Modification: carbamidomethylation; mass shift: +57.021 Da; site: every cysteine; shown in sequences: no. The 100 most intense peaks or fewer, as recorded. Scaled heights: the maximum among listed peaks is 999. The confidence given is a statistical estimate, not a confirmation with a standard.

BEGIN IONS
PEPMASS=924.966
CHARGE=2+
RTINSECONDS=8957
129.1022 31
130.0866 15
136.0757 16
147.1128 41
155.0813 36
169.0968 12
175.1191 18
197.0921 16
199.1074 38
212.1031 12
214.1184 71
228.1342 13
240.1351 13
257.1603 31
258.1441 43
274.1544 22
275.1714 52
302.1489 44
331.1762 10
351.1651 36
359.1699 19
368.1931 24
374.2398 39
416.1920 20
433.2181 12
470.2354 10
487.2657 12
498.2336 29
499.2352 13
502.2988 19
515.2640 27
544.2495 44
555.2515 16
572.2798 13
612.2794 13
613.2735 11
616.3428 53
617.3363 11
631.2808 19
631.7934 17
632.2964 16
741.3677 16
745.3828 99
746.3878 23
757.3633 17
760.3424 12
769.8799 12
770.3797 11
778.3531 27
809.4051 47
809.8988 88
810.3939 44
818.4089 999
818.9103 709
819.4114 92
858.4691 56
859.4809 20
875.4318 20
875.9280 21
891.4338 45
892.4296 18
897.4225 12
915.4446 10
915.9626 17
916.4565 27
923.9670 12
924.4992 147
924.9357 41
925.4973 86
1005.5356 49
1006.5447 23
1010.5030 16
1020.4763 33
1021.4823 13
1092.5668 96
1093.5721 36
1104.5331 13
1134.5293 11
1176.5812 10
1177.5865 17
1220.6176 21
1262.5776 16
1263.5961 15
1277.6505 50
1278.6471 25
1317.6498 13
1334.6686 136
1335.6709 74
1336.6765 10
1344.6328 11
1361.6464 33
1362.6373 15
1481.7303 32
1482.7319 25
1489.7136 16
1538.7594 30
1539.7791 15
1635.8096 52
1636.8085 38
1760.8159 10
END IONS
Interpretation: VNPGFGGQSFIENQVQK (99%)
Formula: C82H125N23O26; Theoretical neutral mass: 1847.9166 Da; Observed mass: 1847.917 Da; Specificity: one end was not made by the enzyme
Assignments:
  147.1128 y1
  275.1714 y2
  374.2398 y3
  502.2988 y4
  616.3428 y5
  745.3828 y6
  858.4691 y7
  1005.5356 y8
  1092.5668 y9
  1220.6176 y10
  1277.6505 y11
  1334.6686 y12
  1481.7303 y13
  741.3677 y13^2
  1538.7594 y14
  769.8799 y14^2
  1635.8096 y15
  818.4089 y15^2
  875.4318 y16^2
  214.1184 b2
  368.1931 b4
  515.2640 b5
  572.2798 b6
  757.3633 b8
  129.1022 y1-H2O
  130.0866 y1-NH3
  257.1603 y2-H2O
  258.1441 y2-NH3
  1317.6498 y12-NH3
  809.4051 y15-H2O^2
  809.8988 y15-NH3^2
  197.0921 b2-NH3
  351.1651 b4-NH3
  498.2336 b5-NH3
  555.2515 b6-NH3
  612.2794 b7-NH3
  487.2657 a5
  915.9626 parent-H2O^2
  916.4565 parent-NH3^2
  155.0813 PG internal
  212.1031 NP internal
  228.1342 QV internal
  302.1489 PGF internal
  359.1699 PGFG internal
  416.1920 NPGF internal
  470.2354 NQVQ internal
  544.2495 PGFGGQ internal
  499.2352 b5-NH3+i
  746.3878 y6+i
  770.3797 y14^2+i
  810.3939 y15-NH3^2+i
  818.9103 y15^2+i
  819.4114 y15^2+2i
  875.9280 y16^2+i
  1006.5447 y8+i
  1093.5721 y9+i
  1278.6471 y11+i
  1335.6709 y12+i
  1336.6765 y12+2i
  1482.7319 y13+i
  1636.8085 y15+i

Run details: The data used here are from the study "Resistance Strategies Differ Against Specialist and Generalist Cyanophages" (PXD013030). Sample details: organism: Synechococcus; treatment: cyanophage infection. Proteins were digested with trypsin. Which instrument and fragmentation? Q Exactive and HCD.